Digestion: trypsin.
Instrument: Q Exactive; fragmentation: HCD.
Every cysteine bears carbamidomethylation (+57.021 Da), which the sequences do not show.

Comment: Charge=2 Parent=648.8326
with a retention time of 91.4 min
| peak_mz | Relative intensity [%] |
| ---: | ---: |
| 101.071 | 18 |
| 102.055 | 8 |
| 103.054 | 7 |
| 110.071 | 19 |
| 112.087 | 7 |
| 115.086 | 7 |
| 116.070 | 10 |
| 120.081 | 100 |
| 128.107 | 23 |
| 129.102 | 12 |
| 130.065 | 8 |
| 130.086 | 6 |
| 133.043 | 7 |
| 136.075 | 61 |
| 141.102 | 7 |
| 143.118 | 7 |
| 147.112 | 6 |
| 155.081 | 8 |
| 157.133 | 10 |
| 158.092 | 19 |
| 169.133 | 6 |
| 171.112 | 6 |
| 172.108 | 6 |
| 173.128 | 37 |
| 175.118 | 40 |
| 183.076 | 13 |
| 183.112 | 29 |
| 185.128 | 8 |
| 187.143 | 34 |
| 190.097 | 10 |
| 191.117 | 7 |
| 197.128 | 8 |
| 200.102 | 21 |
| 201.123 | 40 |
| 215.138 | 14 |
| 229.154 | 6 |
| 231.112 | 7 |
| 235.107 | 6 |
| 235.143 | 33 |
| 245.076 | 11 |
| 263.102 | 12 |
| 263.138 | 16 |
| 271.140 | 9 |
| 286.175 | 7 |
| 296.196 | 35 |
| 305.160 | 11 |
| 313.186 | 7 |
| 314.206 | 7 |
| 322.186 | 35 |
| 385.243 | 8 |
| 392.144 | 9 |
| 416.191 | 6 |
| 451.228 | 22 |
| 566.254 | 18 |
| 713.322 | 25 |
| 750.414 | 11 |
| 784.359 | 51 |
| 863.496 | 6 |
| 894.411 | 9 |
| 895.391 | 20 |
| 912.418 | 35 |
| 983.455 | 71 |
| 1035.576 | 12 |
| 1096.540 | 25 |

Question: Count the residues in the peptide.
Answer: It has 11 residues.

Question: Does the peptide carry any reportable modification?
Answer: Nope.

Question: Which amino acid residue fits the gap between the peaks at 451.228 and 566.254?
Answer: The distance between the peaks is 115.026, which fits the residue mass of aspartate (D), 115.027.

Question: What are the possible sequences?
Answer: VTIAQAFDEFR, very strong

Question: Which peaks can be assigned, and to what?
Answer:
101.071: Imm-Q
102.055: Imm-E
112.087: Imm-R-NH3
120.081: Imm-F
157.133: int(IA-CO)
158.092: y1-NH3
172.108: int(AQ-CO)
173.128: a2
175.118: y1
183.112: b2-H2O
185.128: int(IA)
187.143: int(TI-CO)
197.128: int(TI-H2O)
200.102: int(AQ)
201.123: b2
215.138: int(TI)
235.107: int(FD-CO)
245.076: int(DE)
263.102: int(FD)
271.140: int(AQA)
286.175: int(TIA)
296.196: b3-H2O
305.160: y2-NH3
313.186: int(IAQ)
314.206: b3
322.186: y2
385.243: b4
392.144: int(FDE)
451.228: y3
566.254: y4
713.322: y5
784.359: y6
894.411: y7-H2O
895.391: y7-NH3
912.418: y7
983.455: y8
1096.540: y9

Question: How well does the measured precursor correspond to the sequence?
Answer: With a calculated m/z of 648.8328, the error comes to -0.3 ppm.

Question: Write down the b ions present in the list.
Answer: b2, b3 and b4.

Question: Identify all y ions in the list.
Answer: y1, y2, y3, y4, y5, y6, y7, y8 and y9.

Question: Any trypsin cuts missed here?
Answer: Zero.